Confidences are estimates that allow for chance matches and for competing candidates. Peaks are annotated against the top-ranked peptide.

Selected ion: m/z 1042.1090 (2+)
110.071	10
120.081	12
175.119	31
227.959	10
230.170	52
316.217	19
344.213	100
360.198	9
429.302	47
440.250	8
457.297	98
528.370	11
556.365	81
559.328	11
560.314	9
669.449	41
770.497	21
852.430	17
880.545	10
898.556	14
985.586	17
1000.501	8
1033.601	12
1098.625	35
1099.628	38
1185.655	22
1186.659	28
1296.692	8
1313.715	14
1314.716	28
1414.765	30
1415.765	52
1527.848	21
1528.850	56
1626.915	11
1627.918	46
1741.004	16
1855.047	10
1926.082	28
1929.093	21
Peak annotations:
| m/z | ion |
|---|---|
| 175.119 | y1 |
| 360.198 | y3 |
| 560.314 | y5 |
| 1098.625 | y11 |
| 1185.655 | y12 |
| 1313.715 | y13 |
| 1414.765 | y14 |
| 1527.848 | y15 |
| 1626.915 | y16 |
| 344.213 | b1 |
| 457.297 | b2 |
| 556.365 | b3 |
| 669.449 | b4 |
| 770.497 | b5 |
| 898.556 | b6 |
| 985.586 | b7 |
| 1296.692 | y13-17 |
| 880.545 | b6-18 |
| 316.217 | a1 |
| 429.302 | a2 |
| 528.370 | a3 |
| 1033.601 | prec-17^2 |
| 440.250 | int(PASLA) |
| 230.170 | cleaved tag |
| 1099.628 | y11+i |
| 1186.659 | y12+i |
| 1415.765 | y14+i |
Call: [TMT6plex]-NIVLTQSPASLAVSLGQR
Match confidence: firm, 99%
Elemental formula: C88[13C]4H160N25[15N]O28
Monoisotopic mass: 2082.2000 Da
Precursor error: +1.7 ppm
Intensity explained: 75%
Cleavages seen: 10 of 17
Precursor neutral mass: 2082.203 Da

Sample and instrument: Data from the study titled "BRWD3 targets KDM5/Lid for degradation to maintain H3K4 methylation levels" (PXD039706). In terms of species, the sample is from Drosophila melanogaster. Conditions of this sample: material: embryos; time: 18-24 h after egg laying; extract: anti-HA immunoprecipitation; mixed conditions: BRWD3-HA IP and Oregon-R control IP, 3 replicates each. The protease used was trypsin. Which instrument and fragmentation? Orbitrap Fusion and HCD.